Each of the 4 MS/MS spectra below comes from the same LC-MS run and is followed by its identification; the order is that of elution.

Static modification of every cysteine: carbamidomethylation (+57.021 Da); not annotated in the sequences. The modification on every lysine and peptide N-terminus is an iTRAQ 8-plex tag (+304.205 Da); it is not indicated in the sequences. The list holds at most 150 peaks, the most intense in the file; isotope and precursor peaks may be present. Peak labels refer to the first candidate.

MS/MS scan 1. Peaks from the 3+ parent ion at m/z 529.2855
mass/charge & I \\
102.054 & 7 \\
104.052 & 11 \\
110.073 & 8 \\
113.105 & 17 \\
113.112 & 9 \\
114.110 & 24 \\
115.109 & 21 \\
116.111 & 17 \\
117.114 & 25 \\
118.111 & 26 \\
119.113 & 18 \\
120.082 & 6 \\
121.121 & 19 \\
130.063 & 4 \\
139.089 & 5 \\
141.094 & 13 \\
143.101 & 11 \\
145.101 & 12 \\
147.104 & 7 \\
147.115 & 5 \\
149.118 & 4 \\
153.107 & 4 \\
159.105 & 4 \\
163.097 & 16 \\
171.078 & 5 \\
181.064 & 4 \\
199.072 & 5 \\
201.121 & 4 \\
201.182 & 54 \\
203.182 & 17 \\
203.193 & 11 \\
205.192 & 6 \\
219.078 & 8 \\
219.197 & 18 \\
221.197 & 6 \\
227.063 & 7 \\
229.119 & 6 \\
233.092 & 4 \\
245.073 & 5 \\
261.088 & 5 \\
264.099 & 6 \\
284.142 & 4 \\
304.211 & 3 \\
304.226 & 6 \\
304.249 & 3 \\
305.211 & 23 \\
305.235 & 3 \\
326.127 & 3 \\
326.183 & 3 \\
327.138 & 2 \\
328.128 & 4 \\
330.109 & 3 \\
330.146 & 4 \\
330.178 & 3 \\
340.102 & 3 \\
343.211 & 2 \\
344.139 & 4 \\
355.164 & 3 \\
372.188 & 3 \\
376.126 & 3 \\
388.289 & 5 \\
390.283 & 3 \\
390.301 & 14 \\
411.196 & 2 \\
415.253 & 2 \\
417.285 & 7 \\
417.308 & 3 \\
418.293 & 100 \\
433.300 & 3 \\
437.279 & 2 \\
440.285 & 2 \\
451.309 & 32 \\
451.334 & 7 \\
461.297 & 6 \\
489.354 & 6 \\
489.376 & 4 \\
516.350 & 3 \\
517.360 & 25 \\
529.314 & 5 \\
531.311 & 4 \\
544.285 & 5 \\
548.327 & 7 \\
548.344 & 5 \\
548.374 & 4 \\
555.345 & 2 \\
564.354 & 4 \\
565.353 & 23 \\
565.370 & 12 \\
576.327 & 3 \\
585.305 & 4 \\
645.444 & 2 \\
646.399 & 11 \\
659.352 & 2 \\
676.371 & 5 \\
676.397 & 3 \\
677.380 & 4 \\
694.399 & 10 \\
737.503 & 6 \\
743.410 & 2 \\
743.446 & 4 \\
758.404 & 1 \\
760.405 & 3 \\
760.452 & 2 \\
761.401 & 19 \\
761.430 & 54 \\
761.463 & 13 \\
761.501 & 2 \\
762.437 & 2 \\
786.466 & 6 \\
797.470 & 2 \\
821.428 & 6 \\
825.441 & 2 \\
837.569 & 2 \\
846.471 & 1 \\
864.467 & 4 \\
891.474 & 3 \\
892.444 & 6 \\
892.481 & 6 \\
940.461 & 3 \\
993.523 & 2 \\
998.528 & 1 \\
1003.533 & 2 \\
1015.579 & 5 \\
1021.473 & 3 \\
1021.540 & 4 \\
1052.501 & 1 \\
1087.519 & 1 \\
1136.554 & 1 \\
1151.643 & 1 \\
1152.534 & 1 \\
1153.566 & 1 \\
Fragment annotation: 451.309 [y1 +K], 565.353 [y2 +N], 694.399 [y3 +E], 825.441 [y4 +M], 940.461 [y5 +D], 418.293 [b1 +L], 517.360 [b2 +V], 646.399 [b3 +E], 761.430 [b4 +D], 892.481 [b5 +M], 433.300 [y1-18], 548.327 [y2-17], 676.397 [y3-18], 743.410 [b4-18], 390.301 [a1], 864.467 [a5], 344.139 [int(VED)], 102.054 [imm. E], 104.052 [imm. M], 305.211 [intact tag], 113.105 [reporter], 113.112 [reporter], 114.110 [reporter], 115.109 [reporter], 116.111 [reporter], 117.114 [reporter], 118.111 [reporter], 119.113 [reporter], 121.121 [reporter], 762.437 [b4 iso1]
Peptide: LVEDMENK
Conf.: 99%
Backbone bonds with an ion: 7 of 7
Protein: F-actin-capping protein subunit beta (Capzb, Q5XI32)
Protein's organism: Rattus norvegicus

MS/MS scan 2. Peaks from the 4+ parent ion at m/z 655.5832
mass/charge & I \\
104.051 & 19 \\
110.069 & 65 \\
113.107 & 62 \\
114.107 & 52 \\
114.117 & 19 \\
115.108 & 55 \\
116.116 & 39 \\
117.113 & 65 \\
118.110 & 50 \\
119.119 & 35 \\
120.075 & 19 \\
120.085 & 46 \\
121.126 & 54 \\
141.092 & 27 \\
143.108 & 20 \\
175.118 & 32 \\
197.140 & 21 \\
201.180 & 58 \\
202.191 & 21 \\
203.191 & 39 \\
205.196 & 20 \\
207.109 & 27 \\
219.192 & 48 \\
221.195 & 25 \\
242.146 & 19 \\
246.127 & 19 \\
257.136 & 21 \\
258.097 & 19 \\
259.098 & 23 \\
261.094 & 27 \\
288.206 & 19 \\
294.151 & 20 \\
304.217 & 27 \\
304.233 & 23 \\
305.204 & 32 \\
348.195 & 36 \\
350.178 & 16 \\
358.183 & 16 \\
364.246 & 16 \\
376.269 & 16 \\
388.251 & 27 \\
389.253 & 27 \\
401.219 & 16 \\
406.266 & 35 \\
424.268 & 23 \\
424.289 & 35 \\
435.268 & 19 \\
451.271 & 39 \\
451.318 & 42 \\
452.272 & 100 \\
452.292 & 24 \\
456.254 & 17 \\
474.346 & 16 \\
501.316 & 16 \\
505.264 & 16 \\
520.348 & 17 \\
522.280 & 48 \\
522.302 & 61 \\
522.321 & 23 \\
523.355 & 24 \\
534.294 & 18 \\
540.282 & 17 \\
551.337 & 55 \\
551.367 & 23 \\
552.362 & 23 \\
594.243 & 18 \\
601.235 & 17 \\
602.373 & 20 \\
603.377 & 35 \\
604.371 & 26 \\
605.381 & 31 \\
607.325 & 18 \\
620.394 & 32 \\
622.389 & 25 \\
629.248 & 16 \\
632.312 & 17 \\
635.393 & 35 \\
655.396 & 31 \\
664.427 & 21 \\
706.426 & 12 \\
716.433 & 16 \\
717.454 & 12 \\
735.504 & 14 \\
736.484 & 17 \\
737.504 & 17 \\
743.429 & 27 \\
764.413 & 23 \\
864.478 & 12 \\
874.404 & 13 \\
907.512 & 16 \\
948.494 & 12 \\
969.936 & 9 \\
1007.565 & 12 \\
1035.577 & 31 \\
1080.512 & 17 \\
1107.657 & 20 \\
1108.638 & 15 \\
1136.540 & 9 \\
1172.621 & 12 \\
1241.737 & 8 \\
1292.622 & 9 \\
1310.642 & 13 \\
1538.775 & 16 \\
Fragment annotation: 175.118 [y1 +R], 288.206 [y2 +I], 435.268 [y3 +F], 522.302 [y4 +S], 635.393 [y5 +I], 764.413 [y6 +E], 1080.512 [y9 +DSN], 1310.642 [y11 +MV], 452.272 [b1 +F], 551.337 [b2 +V], 664.427 [b3 +L], 907.512 [b5 +QD], 1035.577 [b7 +GA], 1172.621 [b8 +H], 505.264 [y4-17], 948.494 [y8-17], 1292.622 [y11-18], 969.936 [y17-17^2+], 424.289 [a1], 523.355 [a2], 104.051 [imm. M], 110.069 [imm. H], 113.107 [reporter], 114.107 [reporter], 114.117 [reporter], 115.108 [reporter], 116.116 [reporter], 117.113 [reporter], 118.110 [reporter], 119.119 [reporter]
Peptide: FVLQDGAHHMVDSNEISFIR
Conf.: 99%
Backbone bonds with an ion: 14 of 19
Protein: Elongation factor G, mitochondrial (Gfm1, Q07803)
Protein's organism: Rattus norvegicus

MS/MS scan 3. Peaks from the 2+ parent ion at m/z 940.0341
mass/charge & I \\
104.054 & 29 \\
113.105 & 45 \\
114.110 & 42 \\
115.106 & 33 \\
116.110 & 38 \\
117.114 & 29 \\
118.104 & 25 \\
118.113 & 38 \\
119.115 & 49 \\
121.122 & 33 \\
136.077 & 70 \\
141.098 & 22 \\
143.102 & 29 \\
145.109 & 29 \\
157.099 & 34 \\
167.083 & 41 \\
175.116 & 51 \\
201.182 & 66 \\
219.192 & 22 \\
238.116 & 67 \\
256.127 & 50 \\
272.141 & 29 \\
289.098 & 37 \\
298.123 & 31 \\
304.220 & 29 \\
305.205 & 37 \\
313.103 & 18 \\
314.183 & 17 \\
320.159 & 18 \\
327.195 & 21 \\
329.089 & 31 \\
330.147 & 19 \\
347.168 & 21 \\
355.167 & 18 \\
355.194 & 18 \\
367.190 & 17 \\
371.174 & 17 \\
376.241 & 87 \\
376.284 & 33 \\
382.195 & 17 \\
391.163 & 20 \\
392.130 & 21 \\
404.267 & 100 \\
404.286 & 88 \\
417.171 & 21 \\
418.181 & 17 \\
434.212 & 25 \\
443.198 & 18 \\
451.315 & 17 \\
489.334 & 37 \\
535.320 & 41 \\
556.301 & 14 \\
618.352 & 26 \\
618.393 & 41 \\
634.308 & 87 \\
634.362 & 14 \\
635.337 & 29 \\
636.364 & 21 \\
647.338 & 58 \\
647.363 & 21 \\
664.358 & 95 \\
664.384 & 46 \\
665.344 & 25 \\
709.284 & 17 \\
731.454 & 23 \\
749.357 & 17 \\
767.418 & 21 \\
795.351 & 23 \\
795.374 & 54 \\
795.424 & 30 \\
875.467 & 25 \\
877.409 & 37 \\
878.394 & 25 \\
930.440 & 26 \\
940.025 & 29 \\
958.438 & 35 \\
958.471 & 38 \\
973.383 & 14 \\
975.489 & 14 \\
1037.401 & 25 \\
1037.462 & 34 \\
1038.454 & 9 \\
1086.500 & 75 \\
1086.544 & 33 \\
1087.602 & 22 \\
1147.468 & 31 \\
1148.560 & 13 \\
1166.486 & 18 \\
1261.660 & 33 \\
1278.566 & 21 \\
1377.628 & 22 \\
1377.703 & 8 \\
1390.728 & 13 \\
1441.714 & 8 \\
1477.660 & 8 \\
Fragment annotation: 175.116 [y1 +R], 647.338 [y6], 875.467 [y8 +LD], 1148.560 [y11 +ATT], 1261.660 [y12 +L], 1390.728 [y13 +E], 376.241 [b1 +A], 489.334 [b2 +I], 731.454 [b4 +EL], 272.141 [y2-17], 958.471 [y9-18], 113.105 [reporter], 114.110 [reporter], 115.106 [reporter], 116.110 [reporter], 117.114 [reporter], 118.104 [reporter], 118.113 [reporter], 119.115 [reporter], 121.122 [reporter]
Peptide: AIELATTLDGSLTNR
Conf.: 90%
Backbone bonds with an ion: 7 of 14

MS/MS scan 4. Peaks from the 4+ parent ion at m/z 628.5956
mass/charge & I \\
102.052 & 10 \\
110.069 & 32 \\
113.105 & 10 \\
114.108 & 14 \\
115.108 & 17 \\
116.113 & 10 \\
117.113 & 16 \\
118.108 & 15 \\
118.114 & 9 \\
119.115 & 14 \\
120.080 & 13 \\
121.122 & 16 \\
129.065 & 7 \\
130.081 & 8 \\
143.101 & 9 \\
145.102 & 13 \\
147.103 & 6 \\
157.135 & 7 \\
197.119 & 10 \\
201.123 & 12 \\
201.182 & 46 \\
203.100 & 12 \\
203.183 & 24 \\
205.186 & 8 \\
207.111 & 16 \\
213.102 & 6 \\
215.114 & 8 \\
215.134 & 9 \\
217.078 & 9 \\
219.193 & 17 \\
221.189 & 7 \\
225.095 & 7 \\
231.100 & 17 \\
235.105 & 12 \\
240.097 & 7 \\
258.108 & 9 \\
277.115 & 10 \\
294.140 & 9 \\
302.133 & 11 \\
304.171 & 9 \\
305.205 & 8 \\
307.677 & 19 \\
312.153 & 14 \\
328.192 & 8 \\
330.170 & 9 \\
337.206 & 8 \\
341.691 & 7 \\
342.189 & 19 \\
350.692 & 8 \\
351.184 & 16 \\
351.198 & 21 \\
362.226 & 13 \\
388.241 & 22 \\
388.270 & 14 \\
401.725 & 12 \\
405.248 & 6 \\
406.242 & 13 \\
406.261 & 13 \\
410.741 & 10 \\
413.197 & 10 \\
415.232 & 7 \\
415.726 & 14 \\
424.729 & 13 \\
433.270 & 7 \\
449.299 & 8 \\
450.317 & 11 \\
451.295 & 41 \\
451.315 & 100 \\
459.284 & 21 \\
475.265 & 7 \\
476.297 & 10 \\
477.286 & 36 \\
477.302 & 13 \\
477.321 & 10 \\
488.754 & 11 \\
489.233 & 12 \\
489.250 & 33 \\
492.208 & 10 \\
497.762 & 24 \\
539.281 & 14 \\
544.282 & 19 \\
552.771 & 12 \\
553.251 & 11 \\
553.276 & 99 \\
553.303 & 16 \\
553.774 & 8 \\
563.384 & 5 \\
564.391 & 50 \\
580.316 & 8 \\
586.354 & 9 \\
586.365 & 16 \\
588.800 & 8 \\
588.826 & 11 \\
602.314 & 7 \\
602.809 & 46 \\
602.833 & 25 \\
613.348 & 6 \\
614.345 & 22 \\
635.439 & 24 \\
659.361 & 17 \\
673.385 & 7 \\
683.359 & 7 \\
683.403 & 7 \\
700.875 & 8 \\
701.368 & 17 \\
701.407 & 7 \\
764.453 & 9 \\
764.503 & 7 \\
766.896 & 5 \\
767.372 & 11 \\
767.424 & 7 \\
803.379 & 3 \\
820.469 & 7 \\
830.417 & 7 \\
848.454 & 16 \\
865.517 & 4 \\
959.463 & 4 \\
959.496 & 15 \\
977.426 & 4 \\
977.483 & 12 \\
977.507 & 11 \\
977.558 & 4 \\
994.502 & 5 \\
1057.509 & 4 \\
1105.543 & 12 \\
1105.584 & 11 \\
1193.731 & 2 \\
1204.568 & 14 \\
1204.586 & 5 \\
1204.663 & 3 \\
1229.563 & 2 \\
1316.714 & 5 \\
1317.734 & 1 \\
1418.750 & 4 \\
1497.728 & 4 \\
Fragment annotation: 451.315 [y1 +K], 564.391 [y2 +I], 635.439 [y3 +A], 865.517 [y5 +TE], 433.270 [y5^2+], 475.265 [y14^4+], 406.261 [b1 +T], 477.302 [b2 +A], 614.345 [b3 +H], 307.677 [b3^2+], 351.198 [b4^2+ +S], 848.454 [b5 +F], 424.729 [b5^2+], 977.507 [b6 +E], 489.250 [b6^2+], 1105.543 [b7 +Q], 553.276 [b7^2+], 602.809 [b8^2+ +V], 659.361 [b9^2+ +L], 1418.750 [b10 +T], 459.284 [b2-18], 342.189 [b4-18^2+], 415.726 [b5-18^2+], 959.496 [b6-18], 544.282 [b7-18^2+], 700.875 [b10-18^2+], 701.368 [b10-17^2+], 449.299 [a2], 586.365 [a3], 207.111 [int(SF-28)], 225.095 [int(HS)], 235.105 [int(SF)], 240.097 [int(EQ-18)], 258.108 [int(EQ)], 277.115 [int(FE)], 302.133 [int(TEA)], 492.208 [int(SFEQ)], 110.069 [imm. H], 113.105 [reporter], 114.108 [reporter], 115.108 [reporter], 116.113 [reporter], 117.113 [reporter], 118.108 [reporter], 118.114 [reporter], 119.115 [reporter], 121.122 [reporter], 553.774 [b7^2+ iso1]
Peptide: TAHSFEQVLTDITEAIK
Conf.: 99%
Backbone bonds with an ion: 14 of 16

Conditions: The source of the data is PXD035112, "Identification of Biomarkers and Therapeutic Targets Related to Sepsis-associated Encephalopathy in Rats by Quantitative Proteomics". Species: Rattus norvegicus. Sample details: strain: Sprague-Dawley; material: whole brain tissue; time: 24 h after surgery; mixed groups: cecal ligation and puncture sepsis and sham surgery. The protease used was trypsin. MS used: TripleTOF 5600.